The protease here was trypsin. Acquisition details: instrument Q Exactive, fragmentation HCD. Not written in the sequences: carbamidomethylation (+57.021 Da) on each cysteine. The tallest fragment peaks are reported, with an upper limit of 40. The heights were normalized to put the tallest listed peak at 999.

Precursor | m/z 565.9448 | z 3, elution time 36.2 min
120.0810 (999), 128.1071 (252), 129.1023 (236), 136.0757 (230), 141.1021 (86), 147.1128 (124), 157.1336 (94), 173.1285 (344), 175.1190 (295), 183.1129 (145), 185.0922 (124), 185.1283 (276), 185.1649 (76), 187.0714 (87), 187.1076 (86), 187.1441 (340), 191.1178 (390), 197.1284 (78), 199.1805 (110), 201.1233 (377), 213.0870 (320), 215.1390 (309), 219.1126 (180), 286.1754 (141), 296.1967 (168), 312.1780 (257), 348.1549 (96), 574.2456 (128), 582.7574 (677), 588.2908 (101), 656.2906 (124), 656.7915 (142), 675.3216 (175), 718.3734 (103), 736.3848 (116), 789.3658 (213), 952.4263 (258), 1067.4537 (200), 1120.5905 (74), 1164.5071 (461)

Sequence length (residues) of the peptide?
14 residues in total.

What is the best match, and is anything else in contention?
VTIAFPDYNSFEHR - 0.99

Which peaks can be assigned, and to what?
120.0810 (imm(F)), 136.0757 (imm(Y)), 157.1336 (int(IA-CO)), 173.1285 (a(2)), 175.1190 (y(1)), 183.1129 (b(2)-H2O), 185.0922 (int(PD-CO)), 185.1283 (int(IA)), 187.1441 (int(TI-CO)), 191.1178 (int(AF-CO)), 197.1284 (int(TI-H2O)), 201.1233 (b(2)), 213.0870 (int(PD)), 215.1390 (int(TI)), 219.1126 (int(AF)), 286.1754 (int(TIA)), 296.1967 (b(3)-H2O), 312.1780 (y(2)), 574.2456 (y(9)-NH3++), 582.7574 (y(9)++), 588.2908 (y(4)), 656.2906 (y(10)++), 656.7915 (y(10)++ isotope), 675.3216 (y(5)), 789.3658 (y(6)), 952.4263 (y(7)), 1067.4537 (y(8)), 1164.5071 (y(9))

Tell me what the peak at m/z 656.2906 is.
You are looking at y(10)++ at m/z 656.2906, which corresponds to the last 10 residues (FPDYNSFEHR), charge 2+.

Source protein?
GAPS4 PD-(D/E)XK nuclease domain-containing protein (RIL182_00658, C7G545), residues 269 to 282.